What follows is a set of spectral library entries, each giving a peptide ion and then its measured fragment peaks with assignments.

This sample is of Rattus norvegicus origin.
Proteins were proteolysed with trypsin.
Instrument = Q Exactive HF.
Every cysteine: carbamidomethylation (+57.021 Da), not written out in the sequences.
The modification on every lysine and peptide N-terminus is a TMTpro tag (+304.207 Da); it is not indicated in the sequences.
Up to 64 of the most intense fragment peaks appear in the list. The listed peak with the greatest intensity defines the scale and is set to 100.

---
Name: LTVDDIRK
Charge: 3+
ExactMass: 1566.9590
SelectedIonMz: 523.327
MZ: [110.07, 120.08, 136.08, 166.06, 178.13, 209.10, 223.16, 230.17, 234.12, 251.15, 253.17, 288.20, 305.21, 322.19, 323.22, 388.29, 390.30, 418.30, 440.28, 451.32, 519.35, 548.37, 560.37, 564.38, 565.39, 565.88, 590.39, 618.42, 674.40, 679.41, 680.42, 720.51, 733.44, 835.53, 848.47, 875.55, 918.59, 961.53, 979.54, 980.54, 1031.67, 1089.60, 1117.59, 1135.66, 1150.68, 1182.68, 1226.66, 1228.67, 1230.68, 1237.69, 1240.71, 1245.70, 1247.69, 1253.72, 1254.65, 1255.72, 1257.73, 1283.71, 1285.73, 1393.82, 1406.83, 1411.84, 1439.84, 1567.96]
I: [46, 7, 6, 6, 4, 4, 5, 12, 4, 12, 4, 14, 18, 4, 18, 8, 4, 12, 7, 18, 7, 5, 9, 17, 25, 3, 8, 4, 3, 4, 5, 74, 12, 10, 48, 5, 3, 4, 4, 10, 5, 6, 7, 13, 6, 7, 3, 4, 3, 8, 10, 4, 15, 7, 3, 24, 54, 5, 12, 11, 20, 100, 6, 31]
annotation: [null, null, null, null, null, null, null, null, null, null, null, null, "tag ion", null, null, null, "a1", "b1", null, "y1", "b2", null, null, null, null, null, "y2-NH3", "b3", null, null, null, "y3", "b4", "y4", "b5", null, null, null, null, null, null, null, null, null, "y7", null, null, null, null, null, null, null, null, null, null, null, null, null, null, null, null, null, null, "parent"]
Chance of being right: 98%

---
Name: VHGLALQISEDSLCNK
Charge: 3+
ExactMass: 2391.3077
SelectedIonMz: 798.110
MZ: [110.07, 155.08, 214.16, 217.08, 230.17, 233.18, 242.15, 271.17, 299.18, 305.21, 313.19, 323.23, 332.11, 355.73, 376.29, 388.29, 391.24, 404.28, 451.32, 511.30, 541.34, 548.34, 565.36, 582.34, 598.36, 620.35, 627.35, 683.45, 708.37, 711.45, 724.39, 726.40, 754.49, 782.48, 838.48, 867.57, 895.57, 912.60, 925.51, 995.54, 995.63, 1023.63, 1040.54, 1091.69, 1108.72, 1136.71, 1169.58, 1180.62, 1188.71, 1205.73, 1223.74, 1236.64, 1238.60, 1239.59, 1256.61, 1294.66, 1334.77, 1369.70, 1420.75, 1449.78, 1467.81, 1536.83, 1554.85, 1987.05]
I: [5, 2, 2, 2, 3, 2, 5, 7, 2, 7, 2, 2, 2, 2, 2, 8, 5, 11, 14, 3, 9, 2, 18, 5, 34, 2, 2, 17, 3, 44, 2, 3, 4, 100, 9, 9, 42, 16, 9, 22, 9, 58, 9, 2, 3, 12, 4, 2, 2, 7, 4, 2, 2, 2, 12, 6, 3, 4, 2, 30, 8, 7, 3, 11]
annotation: ["immonium H", null, "internal-LQ-CO", "internal-SE", null, null, "internal-LQ", "b2++", null, "tag ion", "internal-ALQ", null, "internal-SED", null, "a1", null, null, "b1", "y1", null, "b2", "y2-NH3", "y2", null, "b3", null, null, "a4", "y3-NH3", "b4", null, null, "a5", "b5", "y4", "a6", "b6", null, "y5", null, "a7", "b7", "y6", null, "a8", "b8", "y7", null, null, "b9-H2O", "b9", null, "y8-H2O", "y8-NH3", "y8", null, "b10-H2O", "y9", null, null, "b11", "b12-H2O", "b12", null]
Chance of being right: 99%

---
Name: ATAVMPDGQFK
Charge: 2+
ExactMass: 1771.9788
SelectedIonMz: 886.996
MZ: [138.05, 168.07, 186.08, 204.09, 230.17, 232.18, 233.18, 305.21, 348.26, 376.25, 388.29, 398.17, 433.27, 449.31, 451.32, 459.29, 477.30, 504.31, 520.34, 530.33, 545.24, 548.34, 598.39, 619.41, 623.33, 628.35, 647.40, 691.34, 726.45, 750.45, 766.38, 766.44, 778.44, 783.47, 835.41, 838.42, 839.43, 840.43, 898.50, 966.45, 971.46, 978.53, 990.53, 991.53, 995.55, 996.55, 1047.55, 1126.59, 1175.60, 1225.66, 1241.62, 1296.69, 1322.67, 1397.74, 1468.78, 1543.82, 1594.83, 1599.85, 1612.85, 1617.87, 1754.97, 1756.96, 1772.98, 1793.00]
I: [16, 5, 4, 11, 17, 3, 7, 14, 10, 33, 5, 4, 2, 3, 30, 2, 25, 2, 8, 6, 2, 56, 27, 13, 4, 3, 93, 3, 5, 7, 4, 2, 72, 54, 9, 3, 3, 10, 7, 4, 4, 5, 9, 11, 41, 49, 3, 33, 8, 8, 2, 6, 5, 7, 4, 4, 3, 7, 20, 46, 6, 3, 100, 5]
annotation: [null, null, null, null, null, null, null, "tag ion", "a1", "b1", null, "internal-PDGQ", null, "a2", "y1", "b2-H2O", "b2", null, "a3", "b3-H2O", "internal-PDGQF", "b3", "y2", "a4", null, null, "b4", null, "y3", "a5", null, "y4-NH3", "b5", "y4", null, null, null, null, "y5", null, null, "y6-NH3", "b7", "b7 iso1", "y6", "y6 iso1", "b8", "y7", "b9", "y8", null, "y9", "b10", "y10", null, null, null, null, null, null, null, null, "parent", null]
Chance of being right: 99%

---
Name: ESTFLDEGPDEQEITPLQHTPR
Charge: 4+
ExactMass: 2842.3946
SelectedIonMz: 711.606
MZ: [120.08, 155.08, 169.13, 175.12, 213.09, 217.08, 229.12, 245.08, 270.11, 272.17, 342.13, 362.24, 373.22, 434.26, 502.33, 510.28, 521.29, 530.33, 599.23, 604.33, 622.34, 638.34, 684.40, 709.37, 724.89, 725.39, 741.41, 751.40, 769.41, 781.45, 848.47, 865.42, 878.50, 882.49, 899.39, 905.49, 949.52, 997.52, 1012.48, 1050.58, 1061.54, 1062.61, 1130.61, 1147.64, 1158.59, 1172.64, 1191.65, 1227.66, 1244.68, 1301.71, 1319.71, 1421.89, 1459.74, 1528.81, 1545.83, 1660.83, 1717.85, 2070.05, 2393.21, 2411.24, 2509.31, 2607.36, 2704.41, 3482.81]
I: [47, 5, 6, 5, 5, 3, 4, 5, 4, 7, 5, 7, 5, 6, 7, 7, 6, 42, 5, 19, 27, 7, 44, 4, 4, 7, 8, 6, 39, 9, 47, 12, 3, 7, 4, 6, 28, 7, 5, 5, 9, 10, 8, 10, 22, 5, 12, 5, 20, 18, 6, 8, 4, 7, 100, 9, 8, 4, 5, 28, 5, 27, 38, 4]
annotation: ["immonium F", null, null, "y1", null, null, null, null, "internal-GPD", "y2", "internal-PDE", null, "y3", "b1", null, "y4", "b2", null, "internal-PDEQE", "b3-H2O", "b3", "y5", null, null, null, null, "a4", "b4-H2O", "b4", null, "y7", null, null, "b5", null, null, "y8", "b6", null, null, null, "y9", null, null, null, null, "y10", null, null, "y11-H2O", "y11", null, null, null, null, "y14", "y15", null, null, null, null, null, null, null]
Chance of being right: 99%

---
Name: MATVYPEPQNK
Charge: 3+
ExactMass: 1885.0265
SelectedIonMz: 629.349
MZ: [110.07, 115.09, 120.08, 136.08, 159.09, 175.12, 199.11, 226.12, 227.10, 230.17, 232.18, 233.18, 288.20, 305.21, 323.23, 348.26, 388.29, 406.26, 418.30, 422.26, 432.25, 433.25, 434.26, 436.26, 440.28, 451.27, 451.32, 507.29, 517.30, 519.35, 522.31, 522.36, 529.31, 531.32, 547.34, 548.37, 559.37, 565.36, 585.34, 591.33, 602.39, 608.34, 635.39, 676.40, 679.41, 684.40, 691.40, 694.42, 707.41, 708.41, 774.45, 790.47, 795.42, 805.42, 871.47, 872.47, 928.47, 933.47, 1098.57, 1119.64, 1138.65, 1647.91, 2422.50, 2628.61]
I: [100, 11, 27, 56, 10, 24, 7, 12, 8, 44, 9, 17, 6, 47, 68, 7, 23, 14, 8, 7, 7, 7, 82, 6, 15, 7, 52, 14, 6, 8, 25, 9, 12, 38, 24, 9, 9, 43, 11, 10, 10, 43, 13, 10, 7, 6, 8, 8, 14, 48, 10, 49, 9, 14, 10, 24, 11, 7, 7, 10, 10, 6, 12, 8]
annotation: [null, null, null, "immonium Y", null, null, null, null, null, null, null, null, null, "tag ion", null, null, null, null, null, null, null, null, null, "b1", null, null, "y1", "b2", null, null, null, null, null, null, null, null, null, "y2", null, null, null, "b3", null, "y3-NH3", "a4", null, null, null, "b4", null, null, "y4", null, null, null, null, null, null, null, null, null, null, null, null]
Chance of being right: 99%